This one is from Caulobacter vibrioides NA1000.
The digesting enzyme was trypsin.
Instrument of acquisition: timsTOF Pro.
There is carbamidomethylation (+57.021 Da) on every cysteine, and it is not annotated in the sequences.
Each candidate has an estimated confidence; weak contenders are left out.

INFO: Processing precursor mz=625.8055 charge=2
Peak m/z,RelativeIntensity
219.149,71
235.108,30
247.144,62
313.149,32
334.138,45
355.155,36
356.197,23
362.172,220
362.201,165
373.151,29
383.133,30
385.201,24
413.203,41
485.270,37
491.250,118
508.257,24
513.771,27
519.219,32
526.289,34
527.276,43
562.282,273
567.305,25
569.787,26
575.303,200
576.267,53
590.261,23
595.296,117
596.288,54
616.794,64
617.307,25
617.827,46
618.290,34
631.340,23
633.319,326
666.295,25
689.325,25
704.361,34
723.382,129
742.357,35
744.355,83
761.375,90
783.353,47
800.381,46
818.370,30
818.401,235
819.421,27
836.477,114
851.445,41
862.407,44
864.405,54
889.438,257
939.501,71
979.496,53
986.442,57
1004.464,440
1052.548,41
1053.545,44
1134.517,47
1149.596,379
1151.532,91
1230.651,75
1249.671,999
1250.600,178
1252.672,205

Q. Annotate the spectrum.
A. 362.201 -> y4; 491.250 -> y5 +E; 562.282 -> y6 +A; 633.319 -> y7 +A; 761.375 -> y8 +Q; 818.401 -> y9 +G; 889.438 -> y10 +A; 1004.464 -> y11 +D; 1151.532 -> y12 +F; 576.267 -> y12 2+; 247.144 -> b2 +VF; 362.172 -> b3 +D; 618.290 -> b6 +AGQ; 689.325 -> b7 +A; 744.355 -> y8-NH3; 800.381 -> y9-H2O; 1134.517 -> y12-NH3; 742.357 -> b8-H2O; 219.149 -> a2; 616.794 -> p-H2O 2+; 1250.600 -> p; 334.138 -> FDA internal

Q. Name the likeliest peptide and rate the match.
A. VFDAGQAAETGGK, 99%

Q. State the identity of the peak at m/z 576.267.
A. The identity of the m/z 576.267 peak is y12 2+: the last 12 residues (FDAGQAAETGGK), charge 2+.

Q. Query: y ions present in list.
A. y4, y5, y6, y7, y8, y9, y10, y11 and y12.

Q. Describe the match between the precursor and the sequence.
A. Referenced to the computed m/z of 625.8042, the error is +2.1 ppm.

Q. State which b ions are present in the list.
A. b2, b3, b6 and b7.